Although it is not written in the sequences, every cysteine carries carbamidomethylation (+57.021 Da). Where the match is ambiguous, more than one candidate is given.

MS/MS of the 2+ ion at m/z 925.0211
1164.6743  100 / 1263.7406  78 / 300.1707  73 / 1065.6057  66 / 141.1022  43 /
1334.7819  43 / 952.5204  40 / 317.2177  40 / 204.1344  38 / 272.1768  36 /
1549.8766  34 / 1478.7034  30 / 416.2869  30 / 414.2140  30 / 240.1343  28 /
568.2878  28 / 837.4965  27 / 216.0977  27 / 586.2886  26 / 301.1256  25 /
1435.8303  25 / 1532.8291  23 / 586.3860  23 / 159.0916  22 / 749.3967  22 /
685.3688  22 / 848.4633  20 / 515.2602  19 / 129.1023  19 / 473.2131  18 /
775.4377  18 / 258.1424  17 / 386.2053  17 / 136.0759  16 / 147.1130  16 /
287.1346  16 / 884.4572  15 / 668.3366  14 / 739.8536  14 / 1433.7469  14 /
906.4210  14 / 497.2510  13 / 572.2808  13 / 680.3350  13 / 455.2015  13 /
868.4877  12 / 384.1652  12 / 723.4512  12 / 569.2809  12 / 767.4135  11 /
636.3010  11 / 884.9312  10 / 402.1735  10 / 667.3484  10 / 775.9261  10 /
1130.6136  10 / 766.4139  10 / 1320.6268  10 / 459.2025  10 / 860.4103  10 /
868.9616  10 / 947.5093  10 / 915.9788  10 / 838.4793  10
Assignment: IWNTAVVIDNHGIVLGK [0.99]
Calculated monoisotopic mass: 1848.0258 Da
Matched intensity: 68%
Bonds covered: 15 of 16
Protein's organism: Psylliodes chrysocephalus
Precursor neutral mass: 1848.028 Da
Order not fixed by the main ion series: G12-I13
Peak assignments:
1164.6743  100 y11+ / 1263.7406  78 y12+ / 300.1707  73 b2+ / 1065.6057  66 y10+ / 141.1022  43 ? /
1334.7819  43 y13+ / 952.5204  40 y9+ / 317.2177  40 y3+ / 204.1344  38 y2+ / 272.1768  36 a2+ /
1549.8766  34 y15+ / 1478.7034  30 ? / 416.2869  30 y4+ / 414.2140  30 b3+ / 240.1343  28 ? /
568.2878  28 b5-H2O+ / 837.4965  27 y8+ / 216.0977  27 NT internal / 586.2886  26 ? / 301.1256  25 ? /
1435.8303  25 y14+ / 1532.8291  23 b14+ / 586.3860  23 y6+ / 159.0916  22 immonium W / 749.3967  22 ? /
685.3688  22 b6+ / 848.4633  20 ? / 515.2602  19 b4+ / 129.1023  19 y1-H2O+ / 473.2131  18 WNTA internal /
775.4377  18 y15++ / 258.1424  17 ? / 386.2053  17 NTAV internal / 136.0759  16 ? / 147.1130  16 y1+ /
287.1346  16 NTA internal / 884.4572  15 ? / 668.3366  14 b6-NH3+ / 739.8536  14 ? / 1433.7469  14 b13+ /
906.4210  14 ? / 497.2510  13 b4-H2O+ / 572.2808  13 ? / 680.3350  13 ? / 455.2015  13 ? /
868.4877  12 y16++ / 384.1652  12 ? / 723.4512  12 y7+ / 569.2809  12 ? / 767.4135  11 b7-NH3+ /
636.3010  11 ? / 884.9312  10 ? / 402.1735  10 ? / 667.3484  10 ? / 775.9261  10 ? /
1130.6136  10 ? / 766.4139  10 ? / 1320.6268  10 ? / 459.2025  10 ? / 860.4103  10 ? /
868.9616  10 ? / 947.5093  10 ? / 915.9788  10 ? / 838.4793  10 ?

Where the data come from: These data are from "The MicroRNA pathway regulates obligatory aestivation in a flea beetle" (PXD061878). Species of origin: Psylliodes chrysocephalus. The study asks whether the microRNA pathway regulates obligatory summer dormancy (aestivation) in the cabbage stem flea beetle. Female adults fed dsRNA against Dicer-1 and Drosha, or control dsRNA against GFP, were sampled before aestivation (5 days) and during aestivation (15 days), with controls also at 30 days. Whole-body proteomes were compared by label-free quantification. The sample: material: whole body, adult females (pool of 4). Enzyme: trypsin. Fragmentation by HCD; spectra measured on Q Exactive.